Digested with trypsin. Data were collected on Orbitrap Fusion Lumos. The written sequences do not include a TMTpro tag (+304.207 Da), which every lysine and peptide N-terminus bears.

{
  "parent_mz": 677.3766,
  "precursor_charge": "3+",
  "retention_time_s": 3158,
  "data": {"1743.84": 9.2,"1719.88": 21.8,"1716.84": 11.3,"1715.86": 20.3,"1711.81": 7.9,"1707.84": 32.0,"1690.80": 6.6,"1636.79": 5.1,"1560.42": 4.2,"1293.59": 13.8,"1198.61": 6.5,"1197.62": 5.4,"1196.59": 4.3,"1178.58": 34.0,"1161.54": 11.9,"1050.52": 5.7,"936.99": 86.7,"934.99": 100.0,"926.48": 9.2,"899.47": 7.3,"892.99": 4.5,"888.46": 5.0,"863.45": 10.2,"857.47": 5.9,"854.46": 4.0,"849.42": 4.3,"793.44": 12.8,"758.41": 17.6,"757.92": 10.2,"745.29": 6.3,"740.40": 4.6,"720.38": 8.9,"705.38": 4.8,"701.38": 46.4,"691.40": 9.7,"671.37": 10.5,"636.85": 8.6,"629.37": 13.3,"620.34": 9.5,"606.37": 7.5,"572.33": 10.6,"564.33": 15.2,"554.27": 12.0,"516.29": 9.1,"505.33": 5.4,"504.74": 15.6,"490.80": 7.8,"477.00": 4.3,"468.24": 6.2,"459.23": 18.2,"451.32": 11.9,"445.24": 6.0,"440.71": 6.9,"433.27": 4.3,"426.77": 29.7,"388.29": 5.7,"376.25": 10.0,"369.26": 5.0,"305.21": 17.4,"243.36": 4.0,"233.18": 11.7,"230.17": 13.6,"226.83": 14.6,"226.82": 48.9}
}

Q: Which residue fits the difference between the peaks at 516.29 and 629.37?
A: A residue mass of 113.08, that of leucine or isoleucine (L/I), matches the observed gap of 113.08.

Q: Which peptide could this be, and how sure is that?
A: KN(+0.98)QYEEIAQAAR (confident, 99%)

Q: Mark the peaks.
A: 305.21 tag ion, 369.26 b1²⁺, 426.77 b2²⁺, 490.80 b3²⁺, 516.29 y5, 572.33 b4²⁺, 629.37 y6, 636.85 b5²⁺, 671.37 p-H2O³⁺, 701.38 b6²⁺, 740.40 y7-H2O, 757.92 b7²⁺, 758.41 y7, 793.44 b8²⁺, 857.47 b9²⁺, 892.99 b10²⁺, 1050.52 y9, 1161.54 y10-NH3, 1178.58 y10, 1293.59 y11

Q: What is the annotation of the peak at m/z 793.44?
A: The m/z 793.44 peak is b8²⁺, meaning the first 8 residues (KNQYEEIA), charge 2+.

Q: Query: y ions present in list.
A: y5, y6, y7, y9, y10 and y11.

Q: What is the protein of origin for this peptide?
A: fructose-bisphosphate aldolase (fba, Q6MKP8), residues 146 to 157.

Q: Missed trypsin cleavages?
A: The enzyme failed to cut after K1, giving a count of 1.